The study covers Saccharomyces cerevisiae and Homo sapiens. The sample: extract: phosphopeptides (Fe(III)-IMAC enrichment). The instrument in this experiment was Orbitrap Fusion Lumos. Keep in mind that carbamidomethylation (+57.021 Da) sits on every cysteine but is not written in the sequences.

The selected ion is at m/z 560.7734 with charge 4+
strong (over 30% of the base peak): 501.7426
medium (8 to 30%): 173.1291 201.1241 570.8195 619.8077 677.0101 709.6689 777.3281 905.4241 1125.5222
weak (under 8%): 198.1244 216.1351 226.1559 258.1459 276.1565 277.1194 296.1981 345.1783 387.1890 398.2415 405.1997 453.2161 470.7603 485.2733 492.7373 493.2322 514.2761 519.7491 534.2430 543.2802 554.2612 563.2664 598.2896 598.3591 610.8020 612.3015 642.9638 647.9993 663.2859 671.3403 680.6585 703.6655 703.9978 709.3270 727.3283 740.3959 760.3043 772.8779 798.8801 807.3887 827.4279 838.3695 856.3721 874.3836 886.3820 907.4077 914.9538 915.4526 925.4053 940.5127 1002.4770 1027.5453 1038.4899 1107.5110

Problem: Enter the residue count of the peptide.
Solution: 19 residues in total.

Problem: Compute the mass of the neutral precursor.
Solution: Mass (neutral) 2239.064 Da, computed as (m/z − 1.00728) × 4.

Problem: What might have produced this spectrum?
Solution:
1. ISLSKS[Phospho]PTKTDPKNEEEEK (95%)

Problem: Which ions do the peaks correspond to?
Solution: 501.7426: y8(2+) | 777.3281: y6 | 619.8077: b11(2+) | 173.1291: a2 | 709.6689: y18(3+) | 570.8195: b11-98(2+) | 201.1241: b2 | 905.4241: y7 | 1002.4770: y8 | 276.1565: y2 | 1038.4899: b18-18(2+) | 226.1559: PK internal | 543.2802: PTKTD internal | 807.3887: y14-98(2+) | 727.3283: PKNEEE internal | 453.2161: y7(2+) | 216.1351: SK internal | 856.3721: y14(2+) | 680.6585: y17(3+) | 258.1459: y2-18 | 772.8779: y13(2+) | 610.8020: b11-18(2+) | 642.9638: y16(3+) | 663.2859: y5 | 296.1981: b3-18 | 492.7373: y8-18(2+) | 534.2430: y4 | 493.2322: y8-17(2+) | 598.3591: b6-98 | 915.4526: y16-98(2+)+i | 345.1783: KTD internal | 405.1997: y3 | 760.3043: y6-17 | 387.1890: y3-18 | 914.9538: y16-98(2+) | 198.1244: SK-18 internal | 598.2896: PKNEE internal

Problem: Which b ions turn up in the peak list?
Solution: b2 and b11.

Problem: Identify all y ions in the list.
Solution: y2, y3, y4, y5, y6, y7, y8, y13, y14, y16, y17 and y18.